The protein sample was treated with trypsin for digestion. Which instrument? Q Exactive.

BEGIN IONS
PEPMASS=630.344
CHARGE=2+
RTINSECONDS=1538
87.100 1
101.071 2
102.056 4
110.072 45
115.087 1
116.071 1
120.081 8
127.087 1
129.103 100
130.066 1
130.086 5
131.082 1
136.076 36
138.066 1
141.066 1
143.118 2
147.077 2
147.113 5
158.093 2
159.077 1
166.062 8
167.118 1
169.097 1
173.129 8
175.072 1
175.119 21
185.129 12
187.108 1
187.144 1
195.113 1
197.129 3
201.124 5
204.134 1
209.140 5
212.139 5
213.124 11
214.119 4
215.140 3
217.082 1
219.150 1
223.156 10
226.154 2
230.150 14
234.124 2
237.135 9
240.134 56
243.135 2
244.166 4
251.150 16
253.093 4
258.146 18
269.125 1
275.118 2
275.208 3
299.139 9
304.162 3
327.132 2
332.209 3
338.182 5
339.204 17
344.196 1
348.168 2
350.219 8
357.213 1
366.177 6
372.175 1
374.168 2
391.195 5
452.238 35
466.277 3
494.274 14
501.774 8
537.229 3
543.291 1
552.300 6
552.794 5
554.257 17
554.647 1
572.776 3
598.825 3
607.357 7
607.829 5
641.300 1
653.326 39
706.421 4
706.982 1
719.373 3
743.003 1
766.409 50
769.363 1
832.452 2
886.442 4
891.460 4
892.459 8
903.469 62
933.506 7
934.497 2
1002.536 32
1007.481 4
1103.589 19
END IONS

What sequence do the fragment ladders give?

Converting the precursor at m/z 630.344 (2+) to neutral mass gives 1258.673 Da.

y-ion series, C-terminus onward, starting at 19.018 (water plus a proton):
y1 175.119: +156.101 = R
y2 304.162: +129.043 = E
y3 391.195: +87.033 = S
y4 554.257: +163.062 = Y
y5 653.326: +99.069 = V
y6 766.409: +113.083 = L/I
y7 903.469: +137.060 = H
y8 1002.536: +99.067 = V
y9 1103.589: +101.053 = T
End of the y ladder to MH+: 156.09 = V with the terminal +57.02

b ladder (N-terminus first), start = proton (1.007):
b2 258.146: +257.139 = possibly E + K, or R + T
b3 357.213: +99.067 = V
b4 494.274: +137.061 = H
b5 607.357: +113.083 = L/I
b6 706.421: +99.064 = V

(+57.02)-VTVHLVYSER, calculated mass 1258.667 Da, is the peptide that was matched. These steps cannot tell L from I.

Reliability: 0.85
Fragment assignments: 102.056: Imm-E, 110.072: Imm-H, 129.103: a(1), 136.076: Imm-Y, 158.093: y(1)-NH3, 173.129: TV-CO internal, 175.119: y(1), 201.124: TV internal, 209.140: VH-CO internal, 217.082: SE internal, 223.156: HL-CO internal, 230.150: a(2), 237.135: VH internal, 240.134: b(2)-H2O, 251.150: HL internal, 258.146: b(2), 304.162: y(2), 338.182: TVH internal, 339.204: b(3)-H2O, 350.219: VHL internal, 357.213: b(3), 374.168: y(3)-NH3, 391.195: y(3), 452.238: y(7)^2, 466.277: a(4), 494.274: b(4), 501.774: y(8)^2, 537.229: y(4)-NH3, 543.291: b(9)^2, 552.300: y(9)^2, 554.257: y(4), 607.357: b(5), 653.326: y(5), 706.421: b(6), 766.409: y(6), 886.442: y(7)-NH3, 903.469: y(7), 1002.536: y(8), 1103.589: y(9)